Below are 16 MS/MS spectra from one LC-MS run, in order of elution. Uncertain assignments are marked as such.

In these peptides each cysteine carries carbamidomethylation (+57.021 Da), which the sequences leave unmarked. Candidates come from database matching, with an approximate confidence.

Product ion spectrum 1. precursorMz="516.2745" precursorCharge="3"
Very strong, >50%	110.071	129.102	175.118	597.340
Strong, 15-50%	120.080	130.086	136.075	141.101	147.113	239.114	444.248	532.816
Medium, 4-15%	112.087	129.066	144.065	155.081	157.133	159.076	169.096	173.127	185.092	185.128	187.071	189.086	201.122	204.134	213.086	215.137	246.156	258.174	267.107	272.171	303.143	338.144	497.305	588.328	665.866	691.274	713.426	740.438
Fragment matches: 175.118 = y1, 258.174 = y4++, 497.305 = y8++, 532.816 = y9++, 597.340 = y10++, 665.866 = y11++, 444.248 = y11+++, 691.274 = b6, 740.438 = y6-NH3, 588.328 = y10-H2O++, 189.086 = a2, 157.133 = int(AI-CO), 185.128 = int(AI), 239.114 = int(TH), 267.107 = int(HE), 338.144 = int(HEA), 110.071 = imm H, 112.087 = imm R-NH3
Call: DTHEAHVIEAIRR
Assignment confidence: near certain
Bonds covered: 7 of 12; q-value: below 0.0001; Protein: 60S ribosomal protein L10 (PTTT1_LOCUS41520, A0A8J9TUZ2)

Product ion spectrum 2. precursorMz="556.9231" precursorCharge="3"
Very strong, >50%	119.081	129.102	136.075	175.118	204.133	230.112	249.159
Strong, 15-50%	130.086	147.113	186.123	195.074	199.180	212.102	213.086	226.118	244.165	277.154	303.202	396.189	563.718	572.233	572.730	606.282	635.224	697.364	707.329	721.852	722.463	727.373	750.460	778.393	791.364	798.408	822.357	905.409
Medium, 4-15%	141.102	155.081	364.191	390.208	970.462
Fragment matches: 175.118 = y1, 791.364 = y6, 396.189 = y6++, 905.409 = y7, 230.112 = b2, 727.373 = y6-CH4SO, 364.191 = y6-CH4SO++, 212.102 = b2-H2O, 213.086 = b2-NH3, 136.075 = imm Y
Call: TQYLEENPEM[Oxidation]KDR
Assignment confidence: very likely
Bonds covered: 4 of 12; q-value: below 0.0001; Protein: LL-diaminopimelate aminotransferase (PTTT1_LOCUS19974, A0A8J9T4L1)

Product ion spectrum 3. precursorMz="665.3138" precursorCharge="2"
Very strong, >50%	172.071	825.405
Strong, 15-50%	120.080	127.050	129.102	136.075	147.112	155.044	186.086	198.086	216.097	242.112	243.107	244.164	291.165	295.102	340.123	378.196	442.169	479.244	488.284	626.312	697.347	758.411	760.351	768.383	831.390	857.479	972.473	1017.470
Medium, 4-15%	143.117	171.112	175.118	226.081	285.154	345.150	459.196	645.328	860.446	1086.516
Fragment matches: 175.118 = y1, 645.328 = y5, 760.351 = y6, 831.390 = y7, 1017.470 = y8, 242.112 = b3, 127.050 = b2-H2O
Call: SGPAWADEVNQR
Assignment confidence: very likely
Bonds covered: 6 of 11; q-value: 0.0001; Protein: Transketolase-like pyrimidine-binding domain-containing protein (PTTT1_LOCUS10508, A0A8J9SH34)
Likely co-fragmented peptide: GNANFGAAFTSGSK (2+), giving 147.112 = y1, 172.071 = b2, 243.107 = b3, 291.165 = y3, 378.196 = y4, 479.244 = y5, 626.312 = y6, 697.347 = y7, 768.383 = y8, 825.405 = y9, 972.473 = y10, 1086.516 = y11

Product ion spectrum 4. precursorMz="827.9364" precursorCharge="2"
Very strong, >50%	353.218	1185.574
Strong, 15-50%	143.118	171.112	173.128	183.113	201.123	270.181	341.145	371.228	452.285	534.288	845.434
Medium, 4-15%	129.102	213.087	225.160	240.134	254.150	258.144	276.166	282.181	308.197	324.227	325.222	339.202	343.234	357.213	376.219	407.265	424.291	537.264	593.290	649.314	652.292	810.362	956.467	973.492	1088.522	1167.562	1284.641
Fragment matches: 376.219 = y3, 534.288 = y5, 649.314 = y6, 845.434 = y8, 973.492 = y9, 1088.522 = y10, 1185.574 = y11, 593.290 = y11++, 1284.641 = y12, 171.112 = b2, 270.181 = b3, 371.228 = b4, 129.102 = y1-H2O, 258.144 = y2-NH3, 956.467 = y9-NH3, 1167.562 = y11-H2O, 353.218 = b4-H2O, 452.285 = b5-H2O, 143.118 = a2, 343.234 = a4, 173.128 = int(VT-CO), 183.113 = int(VT-H2O), 201.123 = int(VT), 213.087 = int(PD), 341.145 = int(PDQ), 537.264 = int(PDQPV), 652.292 = int(PDQPVD)
Call: GIVTVPDQPVDSATQK
Assignment confidence: near certain
Bonds covered: 10 of 15; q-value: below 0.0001; Protein: aspartate--tRNA ligase (PTTT1_LOCUS7921, A0A8J9TF93)

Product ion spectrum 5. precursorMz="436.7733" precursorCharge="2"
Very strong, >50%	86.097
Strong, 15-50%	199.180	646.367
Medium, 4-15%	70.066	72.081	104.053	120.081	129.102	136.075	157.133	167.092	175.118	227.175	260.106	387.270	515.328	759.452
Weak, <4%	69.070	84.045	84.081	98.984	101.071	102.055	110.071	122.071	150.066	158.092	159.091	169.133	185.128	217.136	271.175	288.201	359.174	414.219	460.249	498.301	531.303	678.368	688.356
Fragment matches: 175.118 = y1, 288.201 = y2, 387.270 = y3, 515.328 = y4, 646.367 = y5, 759.452 = y6, 227.175 = b2, 158.092 = y1-NH3, 271.175 = y2-NH3, 498.301 = y4-NH3, 199.180 = a2, 260.106 = int(MQ), 359.174 = int(MQV), 72.081 = imm V, 84.045 = imm Q-NH3, 86.097 = imm L/I, 101.071 = imm Q, 104.053 = imm M
Call: ILMQVIR
Assignment confidence: near certain
Bonds covered: 6 of 6; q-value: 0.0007; Protein: Coatomer subunit beta (COPbeta, B7FZV8)

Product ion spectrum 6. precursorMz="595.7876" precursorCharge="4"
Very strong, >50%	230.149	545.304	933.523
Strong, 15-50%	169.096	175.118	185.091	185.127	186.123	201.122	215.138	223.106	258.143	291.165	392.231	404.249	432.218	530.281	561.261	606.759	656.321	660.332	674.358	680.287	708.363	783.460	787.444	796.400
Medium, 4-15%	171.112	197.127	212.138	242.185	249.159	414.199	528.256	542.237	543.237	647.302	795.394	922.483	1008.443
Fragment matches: 674.358 = y5, 787.444 = y6, 169.096 = b2, 242.185 = y2-H2O
Call: APPSYTGLDHDEFYLYNHLK
Assignment confidence: toss-up

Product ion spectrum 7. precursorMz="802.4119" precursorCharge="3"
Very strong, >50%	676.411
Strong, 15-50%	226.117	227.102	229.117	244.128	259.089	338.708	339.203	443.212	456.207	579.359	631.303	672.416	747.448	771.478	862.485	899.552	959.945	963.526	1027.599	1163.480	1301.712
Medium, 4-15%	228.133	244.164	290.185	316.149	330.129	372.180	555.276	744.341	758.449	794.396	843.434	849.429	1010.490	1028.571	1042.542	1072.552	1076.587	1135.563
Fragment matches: 579.359 = y5, 290.185 = y5++, 676.411 = y6, 338.708 = y6++, 747.448 = y7, 862.485 = y8, 963.526 = y9, 1301.712 = y12, 229.117 = b2, 631.303 = b6-H2O, 339.203 = int(IPQ), 456.207 = int(PQTE), 555.276 = int(PQITD)
Call: VEYGSIPQTEPQITDAPPPPLR
Assignment confidence: very likely
Bonds covered: 7 of 21; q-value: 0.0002; Protein: Aquaporin (PtAQP1, A0A348AE47)

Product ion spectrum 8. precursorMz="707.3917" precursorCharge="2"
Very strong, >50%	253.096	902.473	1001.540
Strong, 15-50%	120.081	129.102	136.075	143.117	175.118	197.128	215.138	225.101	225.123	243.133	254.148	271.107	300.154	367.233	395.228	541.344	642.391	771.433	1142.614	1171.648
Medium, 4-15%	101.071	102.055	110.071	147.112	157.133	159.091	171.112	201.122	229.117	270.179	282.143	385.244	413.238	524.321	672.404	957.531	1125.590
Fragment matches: 175.118 = y1, 541.344 = y5, 642.391 = y6, 771.433 = y7, 902.473 = y8, 1001.540 = y9, 1171.648 = y11, 243.133 = b2, 300.154 = b3, 413.238 = b4, 524.321 = y5-NH3, 225.123 = b2-H2O, 282.143 = b3-H2O, 395.228 = b4-H2O, 102.055 = a1, 215.138 = a2, 385.244 = a4, 143.117 = int(LG-CO), 171.112 = int(LG), 197.128 = int(PV), 254.148 = int(PVG), 270.179 = int(GLV), 367.233 = int(PVGI)
Call: ELGLVMETPVGIR
Assignment confidence: near certain
Bonds covered: 8 of 12; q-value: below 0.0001; Protein: Redoxin domain-containing protein (PTTT1_LOCUS50200, A0A8J9TMU1)

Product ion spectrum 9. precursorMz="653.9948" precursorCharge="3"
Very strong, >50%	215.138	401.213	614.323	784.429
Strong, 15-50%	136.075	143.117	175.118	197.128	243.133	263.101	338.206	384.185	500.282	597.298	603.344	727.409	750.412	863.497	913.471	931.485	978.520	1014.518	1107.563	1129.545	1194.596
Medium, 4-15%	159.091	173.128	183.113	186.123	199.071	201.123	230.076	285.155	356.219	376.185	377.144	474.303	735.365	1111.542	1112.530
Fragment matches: 175.118 = y1, 401.213 = y3, 500.282 = y4, 614.323 = y5, 727.409 = y6, 784.429 = y7, 913.471 = y8, 1014.518 = y9, 1129.545 = y10, 243.133 = b2, 356.219 = b3, 384.185 = y3-NH3, 597.298 = y5-NH3, 1111.542 = y10-H2O, 338.206 = b3-H2O, 215.138 = a2, 197.128 = int(VP), 230.076 = int(DN), 263.101 = int(FD), 285.155 = int(GLN), 376.185 = int(LFD), 377.144 = int(FDN)
Call: ELLFDNVDTEGLNVPER
Assignment confidence: near certain
Bonds covered: 11 of 16; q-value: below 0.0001

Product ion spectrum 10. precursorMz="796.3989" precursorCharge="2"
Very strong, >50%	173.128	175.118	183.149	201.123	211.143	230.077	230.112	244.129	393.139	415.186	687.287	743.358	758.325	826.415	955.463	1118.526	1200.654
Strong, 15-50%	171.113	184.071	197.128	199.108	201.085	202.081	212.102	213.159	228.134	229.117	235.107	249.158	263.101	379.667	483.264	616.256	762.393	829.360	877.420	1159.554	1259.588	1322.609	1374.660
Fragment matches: 175.118 = y1, 826.415 = y8, 955.463 = y9, 1118.526 = y10, 1322.609 = y12, 171.113 = b2
Call: GLVGFYEGYFGGVAR
Assignment confidence: very likely
Bonds covered: 6 of 14; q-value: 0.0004; Protein: Mitochondrial carrier protein (PHATRDRAFT_17555, B7FPN9)

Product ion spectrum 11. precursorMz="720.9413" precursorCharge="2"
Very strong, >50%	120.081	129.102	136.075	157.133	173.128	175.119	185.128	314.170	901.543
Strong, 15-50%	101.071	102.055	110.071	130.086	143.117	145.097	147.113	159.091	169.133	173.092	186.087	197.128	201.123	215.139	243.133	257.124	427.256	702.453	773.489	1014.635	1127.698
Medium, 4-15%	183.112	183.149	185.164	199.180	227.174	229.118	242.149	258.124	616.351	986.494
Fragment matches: 175.119 = y1, 702.453 = y6, 773.489 = y7, 901.543 = y8, 1014.635 = y9, 1127.698 = y10, 185.128 = b2, 314.170 = b3, 427.256 = b4, 157.133 = a2, 101.071 = imm Q, 102.055 = imm E
Call: AIELLQATTLVLR
Assignment confidence: near certain
Bonds covered: 7 of 12; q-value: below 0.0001; Protein: Dynein heavy chain, cytoplasmic (DHC1, B7GDZ2)

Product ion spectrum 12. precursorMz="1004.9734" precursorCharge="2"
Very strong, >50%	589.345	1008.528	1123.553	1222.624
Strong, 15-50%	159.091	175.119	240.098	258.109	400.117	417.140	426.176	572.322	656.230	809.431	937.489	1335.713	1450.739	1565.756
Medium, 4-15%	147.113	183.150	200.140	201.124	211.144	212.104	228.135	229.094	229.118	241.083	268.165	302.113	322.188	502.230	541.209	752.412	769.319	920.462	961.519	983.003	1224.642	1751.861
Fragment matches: 175.119 = y1, 322.188 = y2, 589.345 = y5, 752.412 = y6, 809.431 = y7, 937.489 = y8, 1008.528 = y9, 1123.553 = y10, 1222.624 = y11, 1335.713 = y12, 1450.739 = y13, 1565.756 = y14, 258.109 = b2, 572.322 = y5-NH3, 920.462 = y8-NH3, 240.098 = b2-H2O, 241.083 = b2-NH3, 426.176 = b3-H2O, 541.209 = b4-H2O, 656.230 = b5-H2O, 769.319 = b6-H2O, 201.124 = int(DI-CO), 229.118 = int(DI), 268.165 = int(PGL), 302.113 = int(WD), 417.140 = int(WDD), 159.091 = imm W
Call: EQWDDIVDAQGYPGLFR
Assignment confidence: near certain
Bonds covered: 13 of 16; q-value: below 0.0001; Protein: Mitochondrial carrier protein (PTTT1_LOCUS11640, A0A8J9S2R0)

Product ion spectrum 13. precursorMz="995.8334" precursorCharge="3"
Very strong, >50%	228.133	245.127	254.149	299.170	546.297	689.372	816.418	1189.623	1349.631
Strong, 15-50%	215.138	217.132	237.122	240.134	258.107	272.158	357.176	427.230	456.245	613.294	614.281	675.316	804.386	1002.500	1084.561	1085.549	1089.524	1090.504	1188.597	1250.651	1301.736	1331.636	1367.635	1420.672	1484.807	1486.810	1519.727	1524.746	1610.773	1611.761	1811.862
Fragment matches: 816.418 = y7, 1002.500 = y8, 1089.524 = y9, 1188.597 = y10
Call: AAIAQAGLEVTPLSEWCVSWPSSEQLR
Assignment confidence: toss-up

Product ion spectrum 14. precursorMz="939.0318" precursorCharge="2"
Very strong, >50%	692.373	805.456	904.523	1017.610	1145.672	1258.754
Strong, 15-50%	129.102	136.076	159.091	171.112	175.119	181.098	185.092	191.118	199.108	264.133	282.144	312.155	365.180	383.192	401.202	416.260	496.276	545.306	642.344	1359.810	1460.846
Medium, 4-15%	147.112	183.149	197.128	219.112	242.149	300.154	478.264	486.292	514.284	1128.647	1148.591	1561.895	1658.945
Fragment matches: 175.119 = y1, 416.260 = y3, 545.306 = y4, 692.373 = y5, 805.456 = y6, 904.523 = y7, 1017.610 = y8, 1145.672 = y9, 1258.754 = y10, 1359.810 = y11, 1460.846 = y12, 1561.895 = y13, 1658.945 = y14, 219.112 = b2, 1128.647 = y9-NH3, 191.118 = a2, 171.112 = int(PT-CO), 181.098 = int(PT-H2O), 199.108 = int(PT), 242.149 = int(LQ), 282.144 = int(PTT-H2O), 300.154 = int(PTT), 401.202 = int(PTTT), 514.284 = int(PTTTL), 642.344 = int(PTTTLQ)
Call: FAPTTTLQLVIFEQLR
Assignment confidence: near certain
Bonds covered: 13 of 15; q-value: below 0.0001; Protein: Uncharacterized protein (PTTT1_LOCUS12726, A0A8J9S1X8)

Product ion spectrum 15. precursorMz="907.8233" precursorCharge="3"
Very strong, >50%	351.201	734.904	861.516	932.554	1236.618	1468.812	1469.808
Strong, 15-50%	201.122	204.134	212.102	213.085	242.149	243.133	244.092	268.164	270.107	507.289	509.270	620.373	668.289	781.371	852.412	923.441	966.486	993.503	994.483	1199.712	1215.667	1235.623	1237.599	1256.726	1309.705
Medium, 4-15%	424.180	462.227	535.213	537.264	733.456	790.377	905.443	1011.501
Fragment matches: 204.134 = y2, 351.201 = y3, 507.289 = y5, 620.373 = y6, 733.456 = y7, 861.516 = y9, 932.554 = y10, 1199.712 = y13, 1256.726 = y14, 1468.812 = y16, 734.904 = y16++, 1011.501 = b10, 668.289 = b6-NH3, 781.371 = b7-NH3, 852.412 = b8-NH3, 923.441 = b9-NH3, 462.227 = b9-NH3++, 993.503 = b10-H2O, 994.483 = b10-NH3, 1235.623 = b12-H2O, 1236.618 = b12-NH3, 212.102 = int(GPG), 213.085 = int(PD), 242.149 = int(GLA), 243.133 = int(LE), 268.164 = int(PGL), 270.107 = int(PDG), 424.180 = int(PDGPG), 537.264 = int(PDGPGL), 1469.808 = y16 isotope
Call: QPTKDDIAAALEPDGPGLAGALLGVFGK
Assignment confidence: very likely
Bonds covered: 11 of 27; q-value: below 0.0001; Protein: Uncharacterized protein (PTTT1_LOCUS5108, A0A8J9TE36)

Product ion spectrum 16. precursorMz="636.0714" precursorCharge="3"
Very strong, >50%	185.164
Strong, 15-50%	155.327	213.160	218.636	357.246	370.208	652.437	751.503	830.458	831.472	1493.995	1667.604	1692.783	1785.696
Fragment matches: 357.246 = y3, 830.458 = y8, 213.160 = b2, 751.503 = b8, 185.164 = a2
Call: VIVIVGVALVLGESLSPIK
Assignment confidence: toss-up

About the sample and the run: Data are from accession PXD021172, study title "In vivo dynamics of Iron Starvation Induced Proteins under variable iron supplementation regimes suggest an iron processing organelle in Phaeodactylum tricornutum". Taxon: Phaeodactylum tricornutum. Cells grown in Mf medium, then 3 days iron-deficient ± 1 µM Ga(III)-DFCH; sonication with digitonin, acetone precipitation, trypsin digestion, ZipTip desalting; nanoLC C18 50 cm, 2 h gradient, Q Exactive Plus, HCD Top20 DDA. Sample conditions: material: cells. Enzyme used for proteolysis: trypsin. Instrument | Q Exactive Plus.